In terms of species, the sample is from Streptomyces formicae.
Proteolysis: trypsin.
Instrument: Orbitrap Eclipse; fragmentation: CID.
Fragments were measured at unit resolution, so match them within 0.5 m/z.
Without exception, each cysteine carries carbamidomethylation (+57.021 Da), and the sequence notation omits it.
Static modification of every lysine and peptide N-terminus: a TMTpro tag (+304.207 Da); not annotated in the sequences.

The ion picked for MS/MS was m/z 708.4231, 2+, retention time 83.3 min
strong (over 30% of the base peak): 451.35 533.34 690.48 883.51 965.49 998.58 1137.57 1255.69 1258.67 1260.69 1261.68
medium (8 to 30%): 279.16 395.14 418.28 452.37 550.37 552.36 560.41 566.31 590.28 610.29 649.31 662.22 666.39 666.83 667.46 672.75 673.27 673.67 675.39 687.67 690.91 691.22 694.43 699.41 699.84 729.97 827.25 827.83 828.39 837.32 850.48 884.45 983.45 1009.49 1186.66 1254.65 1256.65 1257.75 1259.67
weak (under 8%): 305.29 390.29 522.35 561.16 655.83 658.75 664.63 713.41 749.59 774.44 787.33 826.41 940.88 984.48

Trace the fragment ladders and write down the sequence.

The 2+ precursor ion, m/z 708.4231, has neutral mass 1414.832 Da.

In the y series, reading runs from the C-terminus and begins at water plus a proton (19.018):
y1 451.35: +432.33 = K(+304.21)
y2 566.31: +114.96 = D
y3 713.41: +147.10 = F
y4 826.41: +113.00 = L/I
y5 883.51: +57.10 = G
y6 998.58: +115.07 = D
Delta mass, final y ion to intact peptide (MH+): 417.26 = L/I with the terminal +304.21

b series from the N-terminal end, starting value H+ (1.007):
b1 418.28: +417.27 = L/I with the terminal +304.21
b2 533.34: +115.06 = D
b3 590.28: +56.94 = G
b5 850.48: +260.20 = a gap (could be E + M, or F + L/I, or L/I + M(+15.99), or P + Y, in either order)
b6 965.49: +115.01 = D
The last b ion falls 432.34 short of MH+ minus water, which corresponds to K(+304.21)

IDGLFDK matches; calculated mass 1414.832 Da. Note that the steps do not separate L from I.

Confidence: very high
Fragment matches:
| m/z | ion |
|---|---|
| 451.35 | y1 |
| 533.34 | b2 |
| 883.51 | y5 |
| 965.49 | b6 |
| 998.58 | y6 |
| 699.41 | prec-18^2 |
| 418.28 | b1 |
| 566.31 | y2 |
| 884.45 | y5 iso1 |
| 452.37 | y1 iso1 |
| 675.39 | a4 |
| 850.48 | b5 |
| 590.28 | b3 |
| 713.41 | y3 |
| 826.41 | y4 |
| 390.29 | a1 |